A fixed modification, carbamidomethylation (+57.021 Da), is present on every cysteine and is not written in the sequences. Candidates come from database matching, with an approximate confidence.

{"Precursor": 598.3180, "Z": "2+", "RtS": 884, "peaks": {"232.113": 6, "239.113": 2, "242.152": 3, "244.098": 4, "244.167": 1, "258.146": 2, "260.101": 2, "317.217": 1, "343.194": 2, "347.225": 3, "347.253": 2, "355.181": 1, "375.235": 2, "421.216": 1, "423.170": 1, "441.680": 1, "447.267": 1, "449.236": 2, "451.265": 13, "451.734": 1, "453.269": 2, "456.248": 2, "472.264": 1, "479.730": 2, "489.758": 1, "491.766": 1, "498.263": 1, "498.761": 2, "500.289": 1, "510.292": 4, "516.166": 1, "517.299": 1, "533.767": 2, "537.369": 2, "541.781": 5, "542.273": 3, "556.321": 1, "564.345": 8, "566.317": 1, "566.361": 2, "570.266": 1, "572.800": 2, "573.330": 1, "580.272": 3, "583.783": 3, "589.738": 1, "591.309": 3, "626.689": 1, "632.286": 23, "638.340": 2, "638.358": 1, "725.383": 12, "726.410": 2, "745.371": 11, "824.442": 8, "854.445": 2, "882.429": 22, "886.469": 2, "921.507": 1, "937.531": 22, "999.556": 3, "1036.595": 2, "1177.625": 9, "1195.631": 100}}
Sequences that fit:
#1 LSIHLPDGSEK (confident, 99%)
Formula: C52H86N14O18
Calculated monoisotopic mass: 1194.6245 Da
Cleavages seen: 5 of 10
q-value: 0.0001
From protein: FHA domain containing protein (Amuc_0726, B2UQ28)
Location: 4-14
Taxon: Akkermansia muciniphila
Measured neutral mass: 1194.621 Da
Fragment ions: 258.146 y2-H2O, 451.265 b4, 451.734 b9-H2O++, 498.263 y9++, 541.781 y10++, 564.345 b5, 632.286 y6, 745.371 y7, 882.429 y8, 1195.631 precursor

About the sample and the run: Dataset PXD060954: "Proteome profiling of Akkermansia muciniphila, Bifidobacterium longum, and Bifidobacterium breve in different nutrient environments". Species of origin: Akkermansia muciniphila ATCC BAA-835. Sample conditions: strain: ATCC BAA-835; treatment: monoculture; medium: BHI base medium; material: cell pellet; time: 24 h. The peptides come from proteins digested with trypsin. Mass spectrometer used: timsTOF Pro.